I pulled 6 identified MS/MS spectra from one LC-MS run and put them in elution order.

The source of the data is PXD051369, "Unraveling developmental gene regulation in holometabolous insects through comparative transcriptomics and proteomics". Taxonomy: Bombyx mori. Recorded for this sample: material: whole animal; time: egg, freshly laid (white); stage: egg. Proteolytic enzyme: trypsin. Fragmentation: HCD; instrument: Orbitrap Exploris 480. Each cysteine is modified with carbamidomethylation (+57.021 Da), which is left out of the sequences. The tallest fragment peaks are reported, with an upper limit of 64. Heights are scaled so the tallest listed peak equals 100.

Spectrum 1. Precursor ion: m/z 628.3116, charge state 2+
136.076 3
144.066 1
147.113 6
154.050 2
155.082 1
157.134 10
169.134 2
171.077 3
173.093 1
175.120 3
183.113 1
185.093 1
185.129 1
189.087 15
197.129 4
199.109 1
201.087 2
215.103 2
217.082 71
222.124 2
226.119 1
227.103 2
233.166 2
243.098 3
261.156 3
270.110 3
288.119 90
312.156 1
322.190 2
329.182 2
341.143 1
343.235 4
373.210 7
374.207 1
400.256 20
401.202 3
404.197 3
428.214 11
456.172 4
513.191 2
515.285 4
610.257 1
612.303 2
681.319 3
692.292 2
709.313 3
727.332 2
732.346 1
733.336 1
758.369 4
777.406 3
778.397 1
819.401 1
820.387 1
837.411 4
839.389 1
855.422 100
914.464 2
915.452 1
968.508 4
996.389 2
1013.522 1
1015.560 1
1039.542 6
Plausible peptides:
* SEAIPENDGPVK: confident, 99%
Chemical formula: C53H86N14O21
Calculated monoisotopic mass: 1254.6092 Da
Share of listed intensity explained: 86%
Bonds covered: 8 of 11
Protein's organism: Bombyx mori
Order taken from the database: S1-E2, E6-N7, P10-V11
Peak annotations: 147.113 y1 | 155.082 GP internal | 157.134 AI-CO internal | 169.134 PV-CO internal | 173.093 EA-CO internal | 185.129 AI internal | 189.087 a2 | 197.129 PV internal | 199.109 PE-CO internal | 201.087 EA internal | 217.082 b2 | 227.103 PE internal | 270.110 b3-H2O | 288.119 b3 | 341.143 PEN internal | 343.235 y3 | 373.210 a4 | 400.256 y4 | 401.202 b4 | 428.214 y8²⁺ | 456.172 PEND internal | 513.191 PENDG internal | 515.285 y5 | 612.303 y6-NH3 | 758.369 y7 | 837.411 y8-H2O | 855.422 y8 | 968.508 y9 | 1039.542 y10

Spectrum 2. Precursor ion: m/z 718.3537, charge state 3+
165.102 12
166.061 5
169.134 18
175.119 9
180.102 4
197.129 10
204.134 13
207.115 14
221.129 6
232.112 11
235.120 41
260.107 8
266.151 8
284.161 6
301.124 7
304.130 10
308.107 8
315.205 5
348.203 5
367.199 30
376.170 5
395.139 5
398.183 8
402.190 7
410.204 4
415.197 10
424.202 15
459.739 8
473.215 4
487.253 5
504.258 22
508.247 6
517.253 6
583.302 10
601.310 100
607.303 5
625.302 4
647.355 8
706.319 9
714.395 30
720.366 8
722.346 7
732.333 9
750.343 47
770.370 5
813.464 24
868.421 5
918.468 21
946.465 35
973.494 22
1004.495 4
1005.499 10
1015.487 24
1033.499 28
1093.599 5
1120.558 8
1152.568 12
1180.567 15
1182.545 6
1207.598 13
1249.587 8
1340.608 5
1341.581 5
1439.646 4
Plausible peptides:
* FTDRETPVSFCVLPHYGK: confident, 99%
Chemical formula: C98H145N25O28S
Calculated monoisotopic mass: 2152.0412 Da
Share of listed intensity explained: 78%
Bonds covered: 11 of 17
Order taken from the database: F1-T6, G17-K18
Peak annotations: 169.134 PV-CO internal | 197.129 PV internal | 204.134 y2 | 221.129 a2 | 232.112 CV-CO internal | 235.120 PH internal | 260.107 CV internal | 266.151 PVS-H2O internal | 284.161 PVS internal | 308.107 FC internal | 348.203 LPH internal | 367.199 y3 | 395.139 SFC internal | 398.183 PHY internal | 415.197 b7-H2O²⁺ | 424.202 b7²⁺ | 487.253 y8²⁺ | 504.258 y4 | 508.247 b9-H2O²⁺ | 517.253 b9²⁺ | 601.310 y5 | 714.395 y6 | 722.346 a6 | 732.333 b6-H2O | 750.343 b6 | 813.464 y7 | 918.468 a8 | 946.465 b8 | 973.494 y8 | 1005.499 a9 | 1015.487 b9-H2O | 1033.499 b9 | 1120.558 y9 | 1152.568 a10 | 1180.567 b10 | 1207.598 y10 | 1340.608 b11

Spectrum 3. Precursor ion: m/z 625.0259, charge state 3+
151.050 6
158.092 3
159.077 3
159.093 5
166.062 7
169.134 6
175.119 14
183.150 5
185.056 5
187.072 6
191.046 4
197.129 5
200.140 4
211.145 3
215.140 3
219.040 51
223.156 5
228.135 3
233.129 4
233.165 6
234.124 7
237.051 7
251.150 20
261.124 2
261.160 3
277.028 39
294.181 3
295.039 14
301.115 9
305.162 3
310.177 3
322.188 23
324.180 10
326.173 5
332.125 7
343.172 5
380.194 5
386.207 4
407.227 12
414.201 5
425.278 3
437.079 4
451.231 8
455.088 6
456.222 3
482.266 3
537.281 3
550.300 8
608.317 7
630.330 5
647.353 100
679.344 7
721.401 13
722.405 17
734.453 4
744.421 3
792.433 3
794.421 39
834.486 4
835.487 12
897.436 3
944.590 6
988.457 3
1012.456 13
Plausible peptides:
* LHELGELHPLTLLPYK: fairly confident, 90%
Chemical formula: C89H141N21O23
Calculated monoisotopic mass: 1872.0509 Da
Share of listed intensity explained: 12%
Bonds covered: 9 of 15
Protein's organism: Bombyx mori
Order taken from the database: L1-H2, L4-G5, P9-L10, T11-L13, Y15-K16
Peak annotations: 223.156 a2 | 251.150 b2 | 310.177 y2 | 380.194 b3 | 407.227 y3 | 550.300 b5 | 679.344 b6 | 734.453 y6 | 792.433 b7 | 944.590 y8
Another precursor seems to contribute: GENLILAFSQR, 2+, precursor 624.34. Ions: 175.119 y1 | 187.072 b2 | 301.115 b3 | 414.201 b4 | 537.281 y4 | 608.317 y5 | 721.401 y6 | 834.486 y7

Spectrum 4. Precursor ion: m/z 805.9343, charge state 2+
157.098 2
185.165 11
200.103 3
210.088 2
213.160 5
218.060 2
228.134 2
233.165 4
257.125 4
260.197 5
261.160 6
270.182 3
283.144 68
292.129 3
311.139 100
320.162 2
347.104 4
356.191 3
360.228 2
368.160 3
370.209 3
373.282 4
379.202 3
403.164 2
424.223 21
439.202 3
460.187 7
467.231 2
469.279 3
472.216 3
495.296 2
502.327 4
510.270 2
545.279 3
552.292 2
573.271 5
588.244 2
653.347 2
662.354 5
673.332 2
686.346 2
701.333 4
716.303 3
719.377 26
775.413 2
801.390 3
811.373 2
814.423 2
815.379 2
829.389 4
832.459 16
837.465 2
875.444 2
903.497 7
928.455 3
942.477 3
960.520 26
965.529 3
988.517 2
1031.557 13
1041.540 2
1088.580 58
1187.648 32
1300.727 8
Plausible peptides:
* YFIVGAGAIGCELLK: confident, 99%
Chemical formula: C75H119N17O20S
Calculated monoisotopic mass: 1609.8538 Da
Share of listed intensity explained: 84%
Bonds covered: 12 of 14
Protein's organism: Bombyx mori
Order taken from the database: Y1-F2, L14-K15
Peak annotations: 157.098 VG internal | 185.165 IV-CO internal | 200.103 AGA internal | 213.160 IV internal | 218.060 GC internal | 228.134 VGA internal | 233.165 FI-CO internal | 257.125 GAGA internal | 260.197 y2 | 261.160 FI internal | 270.182 IVG internal | 283.144 a2 | 311.139 b2 | 347.104 GCE internal | 360.228 FIV internal | 373.282 y3 | 403.164 CEL internal | 424.223 b3 | 460.187 IGCE internal | 502.327 y4 | 662.354 y5 | 719.377 y6 | 832.459 y7 | 903.497 y8 | 960.520 y9 | 1031.557 y10 | 1088.580 y11 | 1187.648 y12 | 1300.727 y13

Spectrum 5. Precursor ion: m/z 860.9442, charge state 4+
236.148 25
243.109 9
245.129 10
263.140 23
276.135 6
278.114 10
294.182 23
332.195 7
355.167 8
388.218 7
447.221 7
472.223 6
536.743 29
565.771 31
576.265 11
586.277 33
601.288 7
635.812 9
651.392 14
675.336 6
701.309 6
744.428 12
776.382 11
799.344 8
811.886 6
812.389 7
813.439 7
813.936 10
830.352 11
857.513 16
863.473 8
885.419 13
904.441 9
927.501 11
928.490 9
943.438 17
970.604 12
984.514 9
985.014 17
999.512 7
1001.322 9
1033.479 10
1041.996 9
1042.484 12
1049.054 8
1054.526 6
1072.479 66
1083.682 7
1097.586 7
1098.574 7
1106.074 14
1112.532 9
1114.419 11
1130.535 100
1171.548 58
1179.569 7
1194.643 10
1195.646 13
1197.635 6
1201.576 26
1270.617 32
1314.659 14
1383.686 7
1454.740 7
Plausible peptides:
* LWHEGHKDIVEDYFPSEFQLILDQQIIK: fairly confident, 90%
Chemical formula: C161H238N38O46
Calculated monoisotopic mass: 3439.7452 Da
Share of listed intensity explained: 10%
Bonds covered: 7 of 27
Protein's organism: Bombyx mori
Order taken from the database: L1-E11, D12-Y13, P15-Q19, D23-K28
Peak annotations: 744.428 y6 | 811.886 b13²⁺ | 812.389 b13²⁺+i | 857.513 y7 | 885.419 b14²⁺ | 970.604 y8 | 1033.479 b17-NH3²⁺ | 1049.054 y17²⁺ | 1083.682 y9

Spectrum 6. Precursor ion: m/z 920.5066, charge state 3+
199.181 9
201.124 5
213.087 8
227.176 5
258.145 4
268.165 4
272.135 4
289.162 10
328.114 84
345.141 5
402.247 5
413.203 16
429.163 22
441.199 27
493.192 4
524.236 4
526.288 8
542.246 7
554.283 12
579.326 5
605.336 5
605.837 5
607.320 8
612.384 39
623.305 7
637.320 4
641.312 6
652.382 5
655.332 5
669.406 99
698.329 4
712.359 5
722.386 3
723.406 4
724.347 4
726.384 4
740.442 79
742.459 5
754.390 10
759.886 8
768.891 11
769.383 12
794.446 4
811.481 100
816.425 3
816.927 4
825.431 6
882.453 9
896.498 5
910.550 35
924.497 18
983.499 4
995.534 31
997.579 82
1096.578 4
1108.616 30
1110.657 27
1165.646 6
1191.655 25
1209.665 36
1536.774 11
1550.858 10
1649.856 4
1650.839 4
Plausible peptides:
* LLDQHFGLALTPDDLLSVAAGPLLNR: confident, 99%
Chemical formula: C125H203N33O37
Calculated monoisotopic mass: 2758.5018 Da
Share of listed intensity explained: 88%
Bonds covered: 17 of 25
Order taken from the database: D3-H5, G7-L8, P12-D14, P22-L23, N25-R26
Peak annotations: 199.181 a2 | 201.124 LS internal | 213.087 PD internal | 227.176 b2 | 258.145 SVA internal | 268.165 GPL internal | 272.135 y2-NH3 | 289.162 y2 | 328.114 PDD internal | 402.247 y3 | 429.163 TPDD internal | 441.199 PDDL internal | 554.283 PDDLL internal | 579.326 a5 | 605.336 b11²⁺ | 605.837 b11²⁺+i | 607.320 b5 | 612.384 y5 | 641.312 PDDLLS internal | 652.382 y6-NH3 | 669.406 y6 | 740.442 y7 | 754.390 b6 | 759.886 b14-H2O²⁺ | 768.891 b14²⁺ | 794.446 y8-NH3 | 811.481 y8 | 816.425 b15-H2O²⁺ | 816.927 b15-NH3²⁺ | 825.431 b15²⁺ | 896.498 a8 | 910.550 y9 | 924.497 b8 | 995.534 b9 | 997.579 y10 | 1108.616 b10 | 1110.657 y11 | 1191.655 b11-H2O | 1209.665 b11 | 1536.774 b14 | 1550.858 y15 | 1649.856 b15